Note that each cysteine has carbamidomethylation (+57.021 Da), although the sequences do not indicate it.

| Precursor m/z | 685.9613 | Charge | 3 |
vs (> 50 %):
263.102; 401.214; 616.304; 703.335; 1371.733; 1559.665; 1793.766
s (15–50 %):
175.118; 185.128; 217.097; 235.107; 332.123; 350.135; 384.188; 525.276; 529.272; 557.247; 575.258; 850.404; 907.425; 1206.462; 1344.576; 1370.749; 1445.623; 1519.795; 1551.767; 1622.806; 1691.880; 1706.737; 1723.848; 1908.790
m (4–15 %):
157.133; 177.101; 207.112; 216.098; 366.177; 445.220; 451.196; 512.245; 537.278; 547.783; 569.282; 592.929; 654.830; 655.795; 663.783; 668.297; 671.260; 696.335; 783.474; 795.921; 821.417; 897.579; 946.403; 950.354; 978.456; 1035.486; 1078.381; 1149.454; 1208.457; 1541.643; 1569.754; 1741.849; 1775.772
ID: FDSFNTSEAGAGFSSQPER + a sodium ion in place of a proton (+21.982 Da) (site open)
Assignment confidence: 0.90
Observed mass: 2054.862 Da
Annotated peaks: 175.12 [y1], 216.10 [int(NT)], 235.11 [a2], 263.10 [b2], 332.12 [b3-H2O], 350.14 [b3], 384.19 [y3-NH3], 401.21 [y3], 512.25 [y4-NH3], 529.27 [y4], 616.30 [y5], 663.78 [y13-H2O^2], 703.34 [y6], 850.40 [y7], 907.43 [y8], 950.35 [b8], 978.46 [y9], 1035.49 [y10], 1149.45 [b11], 1206.46 [b12], 1344.58 [y13], 1445.62 [y14], 1541.64 [y15-H2O], 1559.67 [y15], 1706.74 [y16], 1793.77 [y17], 1908.79 [y18]

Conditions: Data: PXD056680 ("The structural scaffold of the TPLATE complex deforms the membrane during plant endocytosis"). Sample origin: Arabidopsis thaliana. The peptides come from proteins digested with trypsin. Fragmented using HCD.